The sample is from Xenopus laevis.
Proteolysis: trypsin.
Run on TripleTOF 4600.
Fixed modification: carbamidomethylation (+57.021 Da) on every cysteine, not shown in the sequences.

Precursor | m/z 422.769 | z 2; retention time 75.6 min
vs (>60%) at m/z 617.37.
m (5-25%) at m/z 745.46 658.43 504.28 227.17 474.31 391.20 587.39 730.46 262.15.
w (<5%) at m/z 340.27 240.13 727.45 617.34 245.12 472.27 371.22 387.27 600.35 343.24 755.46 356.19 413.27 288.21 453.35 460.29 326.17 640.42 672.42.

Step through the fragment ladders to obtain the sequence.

The precursor is at m/z 422.769, its charge is 2+, and its neutral mass is 843.523 Da.

The y ions, taken from the C-terminus, build up from water plus a proton (19.018):
y2 288.21: +269.19 = a gap (could be L/I + R, in either order)
y3 387.27: +99.06 = V
y4 474.31: +87.04 = S
y5 587.39: +113.08 = L/I
y6 658.43: +71.04 = A
y7 745.46: +87.03 = S
What remains between the final y ion and the whole peptide (MH+)? 99.07 = V

Result: VSALSV(269.19 Da), incomplete where a mass is shown. Each L may be isoleucine.

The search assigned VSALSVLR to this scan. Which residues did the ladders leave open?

269.19 = LR (calculated 269.185)
Peptide mass: 843.518 Da (calculated).

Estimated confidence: 99%
Annotated peaks: {"b3-18": 240.13, "y2": 288.21, "y3": 387.27, "y4": 474.31, "y5": 587.39, "y6-18": 640.42, "y6": 658.43, "y7-18": 727.45, "y7": 745.46}